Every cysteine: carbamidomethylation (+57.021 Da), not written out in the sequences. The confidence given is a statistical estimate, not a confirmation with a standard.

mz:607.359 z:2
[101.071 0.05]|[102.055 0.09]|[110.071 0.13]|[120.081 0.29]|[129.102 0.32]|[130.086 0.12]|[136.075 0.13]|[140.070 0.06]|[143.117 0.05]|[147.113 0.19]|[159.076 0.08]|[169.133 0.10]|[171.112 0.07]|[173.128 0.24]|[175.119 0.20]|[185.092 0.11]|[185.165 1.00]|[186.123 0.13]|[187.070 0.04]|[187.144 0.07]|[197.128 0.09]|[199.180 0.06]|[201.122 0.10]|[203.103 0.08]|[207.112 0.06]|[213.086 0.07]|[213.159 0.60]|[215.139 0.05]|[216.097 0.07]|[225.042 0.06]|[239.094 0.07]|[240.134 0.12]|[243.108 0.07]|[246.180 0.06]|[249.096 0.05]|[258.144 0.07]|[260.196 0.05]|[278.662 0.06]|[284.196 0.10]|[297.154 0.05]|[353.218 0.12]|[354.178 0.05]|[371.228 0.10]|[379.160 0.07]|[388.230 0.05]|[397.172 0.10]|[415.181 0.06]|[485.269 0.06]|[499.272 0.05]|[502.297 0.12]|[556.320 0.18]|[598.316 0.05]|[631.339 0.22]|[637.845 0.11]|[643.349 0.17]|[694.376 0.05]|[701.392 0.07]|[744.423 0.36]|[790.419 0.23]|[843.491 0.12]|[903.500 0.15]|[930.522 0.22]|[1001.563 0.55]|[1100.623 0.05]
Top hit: LVASVIENQLK
Conf.: 99%
Not ruled out: none in contention
Theoretical neutral mass: 1212.7078 Da | Share of listed intensity explained: 56% | Bonds covered: 9 of 10 | Organism: Marchantia polymorpha | Residues whose order the peaks leave open: N8-Q9
Fragment matches:
ion	m/z
y1	147.113
y2	260.196
y4	502.297
y5	631.339
y6	744.423
y7	843.491
y8	930.522
y9	1001.563
y10	1100.623
b2	213.159
b3	284.196
b4	371.228
y1-H2O	129.102
y1-NH3	130.086
y4-NH3	485.269
b4-H2O	353.218
a2	185.165
int VA-CO	143.117
int AS	159.076
int VA	171.112
int VAS-H2O	240.134
int NQ	243.108
int VAS	258.144
imm(Q)	101.071
imm(E)	102.055

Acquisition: Source species: Marchantia polymorpha. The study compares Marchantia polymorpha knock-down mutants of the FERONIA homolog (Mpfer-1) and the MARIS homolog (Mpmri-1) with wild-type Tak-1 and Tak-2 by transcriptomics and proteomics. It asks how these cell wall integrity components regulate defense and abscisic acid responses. Recorded for this sample: run type: fraction series; material: thallus with rhizoids; pooled conditions: Tak-1, Tak-2, Mpfer-1, Mpmri-1; extract: strong cation exchange fractionation; fraction: SCX fraction 8. For digestion, trypsin was used. Acquisition: HCD on Q Exactive Plus.